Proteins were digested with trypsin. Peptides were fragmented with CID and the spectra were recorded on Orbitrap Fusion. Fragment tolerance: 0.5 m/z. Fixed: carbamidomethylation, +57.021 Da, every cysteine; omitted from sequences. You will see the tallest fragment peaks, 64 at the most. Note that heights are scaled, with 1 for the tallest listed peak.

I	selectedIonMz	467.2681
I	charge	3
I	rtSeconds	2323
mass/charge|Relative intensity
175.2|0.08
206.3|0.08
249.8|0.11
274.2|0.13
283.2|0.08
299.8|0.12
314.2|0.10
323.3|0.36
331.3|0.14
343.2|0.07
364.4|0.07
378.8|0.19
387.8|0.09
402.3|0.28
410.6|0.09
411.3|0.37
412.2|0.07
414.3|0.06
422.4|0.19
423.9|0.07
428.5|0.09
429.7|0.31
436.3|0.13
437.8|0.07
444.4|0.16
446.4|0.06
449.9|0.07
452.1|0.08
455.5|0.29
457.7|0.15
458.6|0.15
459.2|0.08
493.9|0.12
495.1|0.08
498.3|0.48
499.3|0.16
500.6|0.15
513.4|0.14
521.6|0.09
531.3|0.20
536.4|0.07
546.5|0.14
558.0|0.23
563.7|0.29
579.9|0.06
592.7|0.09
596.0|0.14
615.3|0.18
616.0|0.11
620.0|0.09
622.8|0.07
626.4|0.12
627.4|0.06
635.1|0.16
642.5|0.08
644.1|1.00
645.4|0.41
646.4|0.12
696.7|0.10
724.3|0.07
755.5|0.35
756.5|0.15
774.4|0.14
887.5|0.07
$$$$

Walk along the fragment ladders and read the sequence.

Precursor neutral mass is 1398.782 Da (m/z 467.2681, charge state 3+).

y ladder, starting at 19.018 for water plus a proton, read from the C-terminus:
y1 175.2: +156.2 = R
y2 274.2: +99.0 = V
y3 411.3: +137.1 = H
y4 498.3: +87.0 = S
y5 645.4: +147.1 = F
y6 774.4: +129.0 = E
y7 887.5: +113.1 = L/I
What is left from the last y ion to MH+: 512.3 = a gap, not read here

The b ions, taken from the N-terminus, build up from a proton (1.007):
b ion 414.3: +413.3 = a gap, not read here
b ion 513.4: +99.1 = V
b ion 626.4: +113.0 = L/I
b ion 755.5: +129.1 = E

Result: {413.3}VLEFSHVR, incomplete where a mass is shown. Each L may be isoleucine.

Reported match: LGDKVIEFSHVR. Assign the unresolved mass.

413.3 = LGDK (calculated 413.227)
Total: 1398.762 Da calculated, 1398.782 Da from the precursor.

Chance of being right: 99%
Assignments: 175.2 -> y1; 206.3 -> y3++; 249.8 -> y4++; 274.2 -> y2; 323.3 -> y5++; 387.8 -> y6++; 411.3 -> y3; 412.2 -> y3 M+1; 414.3 -> b4; 429.7 -> y11+++; 444.4 -> y7++; 452.1 -> b8++; 493.9 -> y8++; 498.3 -> y4; 499.3 -> y4 M+1; 513.4 -> b5; 558.0 -> y9++; 563.7 -> b10++; 615.3 -> y10++; 626.4 -> b6; 644.1 -> y11++; 645.4 -> y5; 646.4 -> y5 M+1; 755.5 -> b7; 756.5 -> b7 M+1; 774.4 -> y6; 887.5 -> y7